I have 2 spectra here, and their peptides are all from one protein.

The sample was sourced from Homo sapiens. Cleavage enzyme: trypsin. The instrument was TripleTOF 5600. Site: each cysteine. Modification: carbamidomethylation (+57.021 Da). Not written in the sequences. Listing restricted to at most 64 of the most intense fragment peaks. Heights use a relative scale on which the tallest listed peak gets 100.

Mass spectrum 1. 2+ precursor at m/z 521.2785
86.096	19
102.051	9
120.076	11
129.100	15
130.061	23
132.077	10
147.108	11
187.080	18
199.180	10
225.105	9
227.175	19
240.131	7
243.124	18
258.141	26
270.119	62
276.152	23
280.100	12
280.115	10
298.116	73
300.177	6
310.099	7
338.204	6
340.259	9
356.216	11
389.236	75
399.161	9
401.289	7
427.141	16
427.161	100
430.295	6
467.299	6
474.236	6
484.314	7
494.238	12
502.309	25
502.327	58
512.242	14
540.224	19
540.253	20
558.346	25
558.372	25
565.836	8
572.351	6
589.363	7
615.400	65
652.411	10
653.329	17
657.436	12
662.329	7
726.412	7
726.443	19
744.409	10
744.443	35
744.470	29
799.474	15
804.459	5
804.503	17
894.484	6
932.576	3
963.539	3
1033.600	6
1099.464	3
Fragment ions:
86.096 immonium L/I
129.100 y1-H2O+
199.180 internal LL-CO
227.175 internal LL
258.141 y2-H2O+
270.119 a2+
276.152 y2+
280.100 b2-H2O+
298.116 b2+
338.204 internal ELL-H2O
340.259 internal LLL
356.216 internal ELL
389.236 y3+
399.161 a3+
427.161 b3+
484.314 y4-H2O+
502.327 y4+
540.253 b4+
615.400 y5+
653.329 b5+
726.443 y6-H2O+
744.443 y6+
Top hit: [Gln->pyro-Glu]-QWELLLEK
Match probability: 99%

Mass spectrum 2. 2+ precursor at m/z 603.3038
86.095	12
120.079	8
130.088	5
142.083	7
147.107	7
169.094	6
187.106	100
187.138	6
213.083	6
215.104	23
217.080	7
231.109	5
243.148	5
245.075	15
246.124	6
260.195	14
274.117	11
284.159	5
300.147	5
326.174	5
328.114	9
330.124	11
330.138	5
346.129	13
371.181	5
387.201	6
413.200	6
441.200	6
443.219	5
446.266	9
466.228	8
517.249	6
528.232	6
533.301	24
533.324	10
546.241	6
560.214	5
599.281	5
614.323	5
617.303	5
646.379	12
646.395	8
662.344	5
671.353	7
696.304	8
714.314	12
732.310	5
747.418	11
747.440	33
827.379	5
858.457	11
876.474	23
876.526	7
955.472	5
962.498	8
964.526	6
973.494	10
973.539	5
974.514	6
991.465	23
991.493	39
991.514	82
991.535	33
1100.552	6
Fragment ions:
86.095 immonium L/I
130.088 y1-NH3+
187.106 a2+
215.104 b2+
217.080 internal DE-CO
245.075 internal DE
246.124 internal SW-CO
260.195 y2+
274.117 internal SW
330.124 b3+
387.201 internal ISW
446.266 y3+
533.301 y4+
560.214 b5+
646.395 y5+
747.440 y6+
858.457 y7-H2O+
876.474 y7+
973.494 y8-H2O+
991.514 y8+
Top hit: DVDETISWIK
Match probability: 99%

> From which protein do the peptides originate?
Spectrin alpha chain, non-erythrocytic 1 (SPTAN1, Q13813).